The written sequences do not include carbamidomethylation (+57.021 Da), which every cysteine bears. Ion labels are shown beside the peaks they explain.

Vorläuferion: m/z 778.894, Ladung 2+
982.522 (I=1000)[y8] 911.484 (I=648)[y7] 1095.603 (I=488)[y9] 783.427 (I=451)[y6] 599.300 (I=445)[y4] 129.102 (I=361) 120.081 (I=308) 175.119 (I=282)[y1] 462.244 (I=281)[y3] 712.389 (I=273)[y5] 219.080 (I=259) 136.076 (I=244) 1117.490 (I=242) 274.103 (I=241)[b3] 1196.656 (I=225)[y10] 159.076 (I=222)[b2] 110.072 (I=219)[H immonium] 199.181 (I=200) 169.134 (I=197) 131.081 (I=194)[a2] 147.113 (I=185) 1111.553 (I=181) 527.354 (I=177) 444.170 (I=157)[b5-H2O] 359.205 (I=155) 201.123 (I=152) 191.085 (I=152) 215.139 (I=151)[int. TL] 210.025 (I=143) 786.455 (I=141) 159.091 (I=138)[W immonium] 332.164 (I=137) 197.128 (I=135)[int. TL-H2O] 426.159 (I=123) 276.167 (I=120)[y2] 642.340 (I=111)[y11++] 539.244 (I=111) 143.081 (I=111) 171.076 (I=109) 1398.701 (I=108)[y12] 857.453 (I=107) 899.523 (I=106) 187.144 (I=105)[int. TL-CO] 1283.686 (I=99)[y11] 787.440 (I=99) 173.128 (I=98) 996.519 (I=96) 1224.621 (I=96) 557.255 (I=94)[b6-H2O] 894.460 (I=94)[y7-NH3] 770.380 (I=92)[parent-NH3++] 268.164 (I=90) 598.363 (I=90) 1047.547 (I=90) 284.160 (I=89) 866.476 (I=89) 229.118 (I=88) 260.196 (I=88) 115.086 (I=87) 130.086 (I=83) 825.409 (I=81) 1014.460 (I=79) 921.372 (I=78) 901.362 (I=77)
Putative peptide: SAN[Deamidated]STLAQALHWTR (confidence 0.99)
Molecular formula: C67H105N21O22; Calculated monoisotopic mass: 1555.7743 Da; Explained intensity: 54%; Backbone bonds with an ion: 12 of 13; Source protein: Lipase maturation factor 2 (LMF2, Q9BU23); Position in protein: 614-627; Species: Homo sapiens; Residues whose order the peaks leave open: S1-A2

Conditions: The biological material was derived from Homo sapiens. Conditions of this sample: material: lung tissue; clinical group: lung adenocarcinoma tumor; method: nanoLC-MS/MS, Q Exactive Plus, data-dependent, label-free. Peptides were generated by digestion with trypsin. Fragmentation: HCD.